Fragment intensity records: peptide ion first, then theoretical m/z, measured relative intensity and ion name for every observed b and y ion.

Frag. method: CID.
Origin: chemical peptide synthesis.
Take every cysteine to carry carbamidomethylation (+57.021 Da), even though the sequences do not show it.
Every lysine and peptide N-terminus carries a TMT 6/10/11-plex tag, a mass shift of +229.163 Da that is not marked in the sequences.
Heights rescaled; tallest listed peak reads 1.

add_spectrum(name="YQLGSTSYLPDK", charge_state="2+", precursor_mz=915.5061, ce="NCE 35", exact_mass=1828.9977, peaks=[
    (376.276,0.93,"y1"),
    (393.234,0.18,"b1"),
    (491.303,0.04,"y2"),
    (521.292,0.31,"b2"),
    (526.795,0.02,"y7++"),
    (570.311,0.05,"y8++"),
    (588.355,1.00,"y3"),
    (634.376,0.22,"b3"),
    (691.398,0.13,"b4"),
    (701.440,0.23,"y4"),
    (778.430,0.14,"b5"),
    (864.503,0.11,"y5"),
    (879.477,0.17,"b6"),
    (951.535,0.15,"y6"),
    (966.509,0.14,"b7"),
    (1052.583,0.12,"y7"),
    (1129.573,0.34,"b8"),
    (1139.615,0.09,"y8"),
    (1196.636,0.30,"y9"),
    (1242.657,0.72,"b9"),
    (1309.720,0.18,"y10"),
    (1437.779,0.11,"y11"),
    (1454.736,0.51,"b11")
])

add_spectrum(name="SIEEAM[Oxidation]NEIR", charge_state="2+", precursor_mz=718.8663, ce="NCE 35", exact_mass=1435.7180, peaks=[
    (288.203,1.00,"y2"),
    (559.329,0.50,"b3"),
    (678.324,1.00,"y5"),
    (688.371,1.00,"b4"),
    (749.361,0.50,"y6"),
    (878.404,0.50,"y7"),
    (1149.530,1.00,"b8")
])

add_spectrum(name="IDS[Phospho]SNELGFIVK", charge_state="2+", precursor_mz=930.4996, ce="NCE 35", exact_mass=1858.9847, peaks=[
    (343.254,0.19,"b1"),
    (376.276,1.00,"y1"),
    (458.281,0.95,"b2"),
    (475.344,0.48,"y2"),
    (574.847,0.02,"y8++"),
    (588.428,0.45,"y3"),
    (618.363,0.10,"y9++"),
    (625.280,0.10,"b3"),
    (701.863,0.31,"y10++"),
    (712.312,0.10,"b4"),
    (735.497,0.33,"y4"),
    (759.376,0.14,"y11++"),
    (792.518,0.86,"y5"),
    (826.355,0.48,"b5"),
    (905.602,0.90,"y6"),
    (955.397,0.36,"b6"),
    (1034.645,0.26,"y7"),
    (1068.481,0.38,"b7"),
    (1125.503,0.12,"b8"),
    (1148.688,0.14,"y8"),
    (1235.720,0.86,"y9"),
    (1272.571,0.14,"b9"),
    (1385.655,0.29,"b10"),
    (1402.718,0.33,"y10"),
    (1484.724,0.45,"b11"),
    (1517.745,0.10,"y11")
])

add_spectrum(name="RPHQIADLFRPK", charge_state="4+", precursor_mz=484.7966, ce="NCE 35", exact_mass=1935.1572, peaks=[
    (237.168,0.03,"y2++"),
    (287.847,0.02,"b5+++"),
    (310.695,0.06,"b3++"),
    (315.218,0.02,"y3++"),
    (374.724,0.05,"b4++"),
    (376.276,0.08,"y1"),
    (386.271,0.03,"b1"),
    (431.266,0.03,"b5++"),
    (439.601,0.02,"y9+++"),
    (445.295,0.03,"y5++"),
    (466.785,0.06,"b6++"),
    (473.328,0.31,"y2"),
    (488.619,0.05,"b10+++"),
    (517.638,0.02,"y11+++"),
    (524.298,1.00,"b7++"),
    (538.327,0.14,"y7++"),
    (580.841,0.25,"b8++"),
    (594.869,0.34,"y8++"),
    (654.375,0.06,"b9++"),
    (658.898,0.09,"y9++"),
    (732.425,0.02,"b10++"),
    (776.498,0.03,"y4")
])

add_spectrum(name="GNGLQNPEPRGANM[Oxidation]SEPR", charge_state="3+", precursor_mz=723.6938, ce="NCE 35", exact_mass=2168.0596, peaks=[
    (272.172,0.50,"y2"),
    (565.772,0.25,"y10++"),
    (678.820,0.12,"y12++"),
    (699.399,0.06,"b5"),
    (813.442,0.19,"b6"),
    (884.934,0.06,"b15++"),
    (949.455,1.00,"b16++"),
    (1039.537,0.44,"b8")
])

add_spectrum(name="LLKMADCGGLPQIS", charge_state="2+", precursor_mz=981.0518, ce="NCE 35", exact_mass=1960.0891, peaks=[
    (343.254,0.04,"b1"),
    (444.245,0.25,"y4"),
    (456.338,0.02,"b2"),
    (557.329,0.02,"y5"),
    (645.869,0.02,"b7++"),
    (674.380,0.04,"b8++"),
    (702.891,0.40,"b9++"),
    (759.433,1.00,"b10++"),
    (807.959,0.06,"b11++"),
    (813.596,0.06,"b3"),
    (831.403,0.04,"y8"),
    (944.637,0.06,"b4"),
    (946.430,0.04,"y9"),
    (1015.674,0.04,"b5"),
    (1017.467,0.02,"y10"),
    (1130.701,0.19,"b6"),
    (1290.731,0.02,"b7"),
    (1404.774,0.04,"b9"),
    (1517.858,0.28,"b10")
])

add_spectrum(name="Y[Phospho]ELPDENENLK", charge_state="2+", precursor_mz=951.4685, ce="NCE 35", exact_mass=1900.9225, peaks=[
    (376.276,0.20,"y1"),
    (473.200,0.12,"b1"),
    (489.360,0.08,"y2"),
    (602.242,0.45,"b2"),
    (603.403,0.34,"y3"),
    (715.327,0.60,"b3"),
    (732.445,0.10,"y4"),
    (812.379,0.05,"b4"),
    (846.488,0.27,"y5"),
    (927.406,0.83,"b5"),
    (975.531,0.64,"y6"),
    (1056.449,0.19,"b6"),
    (1090.558,0.08,"y7"),
    (1170.492,0.17,"b7"),
    (1187.611,1.00,"y8"),
    (1299.534,0.13,"b8"),
    (1300.695,0.29,"y9"),
    (1413.577,0.07,"b9"),
    (1429.737,0.06,"y10"),
    (1526.661,0.14,"b10")
])